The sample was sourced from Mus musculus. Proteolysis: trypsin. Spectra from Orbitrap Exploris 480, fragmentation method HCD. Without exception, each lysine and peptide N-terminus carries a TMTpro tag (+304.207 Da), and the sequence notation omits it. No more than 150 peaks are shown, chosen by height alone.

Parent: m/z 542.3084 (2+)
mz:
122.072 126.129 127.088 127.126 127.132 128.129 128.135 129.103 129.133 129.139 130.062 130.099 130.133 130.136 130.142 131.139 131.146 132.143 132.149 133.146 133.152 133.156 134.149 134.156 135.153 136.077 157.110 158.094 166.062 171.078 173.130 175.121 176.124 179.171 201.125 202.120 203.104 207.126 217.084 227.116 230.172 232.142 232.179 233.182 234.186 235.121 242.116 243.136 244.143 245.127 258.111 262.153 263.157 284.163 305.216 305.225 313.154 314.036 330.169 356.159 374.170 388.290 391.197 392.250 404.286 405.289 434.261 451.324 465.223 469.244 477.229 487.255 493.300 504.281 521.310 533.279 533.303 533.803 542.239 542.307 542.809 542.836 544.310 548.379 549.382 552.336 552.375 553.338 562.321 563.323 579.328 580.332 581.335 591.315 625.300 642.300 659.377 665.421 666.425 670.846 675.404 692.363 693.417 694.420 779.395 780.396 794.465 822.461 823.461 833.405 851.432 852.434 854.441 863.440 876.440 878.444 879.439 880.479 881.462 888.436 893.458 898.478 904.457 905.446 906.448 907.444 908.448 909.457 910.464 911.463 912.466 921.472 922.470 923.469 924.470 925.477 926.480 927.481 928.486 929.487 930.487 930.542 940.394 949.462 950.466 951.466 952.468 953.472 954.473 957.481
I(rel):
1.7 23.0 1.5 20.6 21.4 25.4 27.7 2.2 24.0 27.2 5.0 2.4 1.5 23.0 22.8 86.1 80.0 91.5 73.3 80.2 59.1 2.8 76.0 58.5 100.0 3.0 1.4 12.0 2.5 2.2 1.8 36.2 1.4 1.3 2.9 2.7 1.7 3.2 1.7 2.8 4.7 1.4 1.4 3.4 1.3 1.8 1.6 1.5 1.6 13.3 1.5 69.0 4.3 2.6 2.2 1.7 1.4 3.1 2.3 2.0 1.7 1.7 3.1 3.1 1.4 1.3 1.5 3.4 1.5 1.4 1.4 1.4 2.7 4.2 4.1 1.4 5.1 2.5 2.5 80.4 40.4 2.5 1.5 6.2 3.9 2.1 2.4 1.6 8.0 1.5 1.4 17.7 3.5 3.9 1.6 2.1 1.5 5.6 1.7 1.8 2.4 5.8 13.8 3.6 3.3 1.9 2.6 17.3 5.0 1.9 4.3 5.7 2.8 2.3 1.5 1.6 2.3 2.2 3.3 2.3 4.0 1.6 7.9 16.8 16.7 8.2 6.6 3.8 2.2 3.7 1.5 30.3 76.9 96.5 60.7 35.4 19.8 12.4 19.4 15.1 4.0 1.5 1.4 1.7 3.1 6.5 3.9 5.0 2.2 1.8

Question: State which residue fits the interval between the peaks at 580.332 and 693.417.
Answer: That is a gap of 113.085, so it matches leucine or isoleucine (L/I) (residue mass 113.084).

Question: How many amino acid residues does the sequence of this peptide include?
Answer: Number of residues: 7.

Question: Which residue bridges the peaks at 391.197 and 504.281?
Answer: The gap is 113.084, which matches leucine or isoleucine (L/I), residue mass 113.084.

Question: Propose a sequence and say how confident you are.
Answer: STSLESR
Estimated probability: 99%

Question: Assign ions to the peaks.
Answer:
y1 +R	175.121
y2 +S	262.153
y3 +E	391.197
y4 +L	504.281
y5 +S	591.315
y6 +T	692.363
b1 +S	392.250
b2 +T	493.300
b3 +S	580.332
b4 +L	693.417
b5 +E	822.461
y1-H2O	157.110
y1-NH3	158.094
y2-H2O	244.143
y2-NH3	245.127
y3-NH3	374.170
y4-NH3	487.255
b3-H2O	562.321
b4-H2O	675.404
a3	552.336
a4	665.421
a5	794.465
precursor-H2O++	533.303
precursor++	542.307
internal SLE	330.169
tag ion	305.216
reporter	126.129
reporter	127.126
reporter	127.132
reporter	128.129
reporter	128.135
reporter	129.133
reporter	129.139
reporter	130.133
reporter	130.136
reporter	130.142
reporter	131.139
reporter	131.146
reporter	132.143
reporter	132.149
reporter	133.146
reporter	133.152
reporter	133.156
reporter	134.149
reporter	134.156
reporter	135.153
y1 isotope	176.124
y2 isotope	263.157
precursor-H2O++ isotope	533.803
precursor++ isotope	542.809
a3 isotope	553.338
b3-H2O isotope	563.323
b3 isotope	581.335
a4 isotope	666.425
b4 isotope	694.420
b5 isotope	823.461

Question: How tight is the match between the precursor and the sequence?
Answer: Against the calculated m/z of 542.3019, the error is +12.0 ppm.

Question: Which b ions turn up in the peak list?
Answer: b1, b2, b3, b4 and b5.

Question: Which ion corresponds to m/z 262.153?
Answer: mz=262.153; ion=y2; description=the last 2 residues (SR), charge 1+

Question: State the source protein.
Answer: Frmpd3 (Frmpd3, A0A3G0YW97), residues 1362 to 1368.